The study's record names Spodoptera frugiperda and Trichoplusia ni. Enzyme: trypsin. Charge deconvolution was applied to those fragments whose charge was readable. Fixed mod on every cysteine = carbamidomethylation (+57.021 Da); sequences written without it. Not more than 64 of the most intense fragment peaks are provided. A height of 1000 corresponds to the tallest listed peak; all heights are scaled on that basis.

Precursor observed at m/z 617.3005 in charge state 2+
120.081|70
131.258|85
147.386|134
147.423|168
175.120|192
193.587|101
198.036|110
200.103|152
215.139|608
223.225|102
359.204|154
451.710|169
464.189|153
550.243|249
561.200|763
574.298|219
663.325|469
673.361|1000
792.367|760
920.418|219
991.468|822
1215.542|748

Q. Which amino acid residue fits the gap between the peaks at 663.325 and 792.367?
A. The match is glutamate (E): gap 129.042, residue mass 129.043.

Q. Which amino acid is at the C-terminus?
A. The residue is arginine (R).

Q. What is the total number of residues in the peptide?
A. The peptide is 10 residues long.

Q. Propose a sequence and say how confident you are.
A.
  EIAQELNCTR [0.99]

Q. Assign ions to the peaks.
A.
ion	m/z
y1	175.120
y4	550.243
y5	663.325
y6	792.367
y7	920.418
y8	991.468
y7-H2O++	451.710
a2	215.139
internal AQ	200.103

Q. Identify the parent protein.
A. Uncharacterized protein LOC113498076 (LOC113498076, A0A7E5VZL8, Trichoplusia ni), residues 177 to 186.